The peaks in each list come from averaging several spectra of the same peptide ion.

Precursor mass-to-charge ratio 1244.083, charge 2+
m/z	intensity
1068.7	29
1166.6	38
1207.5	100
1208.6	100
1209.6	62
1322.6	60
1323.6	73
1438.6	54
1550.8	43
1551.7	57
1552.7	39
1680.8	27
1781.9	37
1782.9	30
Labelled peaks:
1207.5 y10
1322.6 y11 +D
1550.8 y13 +LD
Leading candidate: KLNAS[Phospho]LTELDDNQC[Carbamidomethyl]QFLGVNK (tentative) / KLNASLT[Phospho]ELDDNQC[Carbamidomethyl]QFLGVNK (doubtful)
The doubt is over which residue is modified.

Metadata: Sample organism: Plasmodium falciparum. MS2 fragmentation method: CID. Fragments were measured at unit resolution, so match them within 0.5 m/z.